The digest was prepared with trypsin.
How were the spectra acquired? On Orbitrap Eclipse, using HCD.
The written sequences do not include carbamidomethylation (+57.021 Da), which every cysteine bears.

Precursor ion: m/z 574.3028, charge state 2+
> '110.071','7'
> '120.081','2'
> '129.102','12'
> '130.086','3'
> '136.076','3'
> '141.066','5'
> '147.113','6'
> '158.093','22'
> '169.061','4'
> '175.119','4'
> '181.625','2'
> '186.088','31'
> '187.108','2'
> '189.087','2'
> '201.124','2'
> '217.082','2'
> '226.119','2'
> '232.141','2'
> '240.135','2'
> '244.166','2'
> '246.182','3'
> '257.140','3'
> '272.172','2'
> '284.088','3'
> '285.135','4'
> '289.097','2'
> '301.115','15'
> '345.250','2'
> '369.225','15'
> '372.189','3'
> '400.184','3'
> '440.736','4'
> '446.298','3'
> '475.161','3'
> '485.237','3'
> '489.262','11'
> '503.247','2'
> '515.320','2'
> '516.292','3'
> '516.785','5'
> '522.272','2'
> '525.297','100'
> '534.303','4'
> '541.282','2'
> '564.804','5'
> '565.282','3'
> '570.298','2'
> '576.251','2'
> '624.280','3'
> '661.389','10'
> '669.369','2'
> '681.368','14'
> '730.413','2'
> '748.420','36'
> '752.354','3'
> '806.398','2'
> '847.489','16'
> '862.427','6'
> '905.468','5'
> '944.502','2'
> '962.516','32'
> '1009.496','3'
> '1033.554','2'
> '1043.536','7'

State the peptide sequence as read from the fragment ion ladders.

Precursor neutral mass is 1146.591 Da (m/z 574.3028, charge state 2+).

y ions, from the C-terminus, starting at water plus a proton (19.018):
y1 147.113: +128.095 = K
y2 246.182: +99.069 = V
y3 345.250: +99.068 = V
y4 446.298: +101.048 = T
y6 661.389: +215.091 = a mass that would fit N + T, or Q + S
y7 748.420: +87.031 = S
y8 847.489: +99.069 = V
y9 962.516: +115.027 = D
y10 1033.554: +71.038 = A
From the final y ion to the whole peptide (MH+): 114.04 = N

b-ion ladder, read starting at the N-terminus, from a single proton (1.007):
b2 186.088: +185.081 = a mass that would fit A + N, or G + Q
b3 301.115: +115.027 = D
b4 400.184: +99.069 = V

These steps get as far as NADVS{215.091}TVVK, leaving the gaps open.

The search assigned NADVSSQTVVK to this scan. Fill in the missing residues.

SQ weighs 215.091, for the gap of 215.091.
Peptide mass: 1146.588 Da (calculated).

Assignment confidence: 99%
What each peak is: 748.420 y7 | 962.516 y9 | 186.088 b2 | 158.093 a2 | 847.489 y8 | 301.115 b3 | 129.102 y1-H2O | 661.389 y6 | 147.113 y1 | 169.061 b2-NH3 | 284.088 b3-NH3 | 246.182 y2 | 130.086 y1-NH3 | 400.184 b4 | 446.298 y4 | 372.189 a4 | 187.108 internal VS | 944.502 y9-H2O | 1033.554 y10 | 201.124 internal TV | 345.250 y3 | 730.413 y7-H2O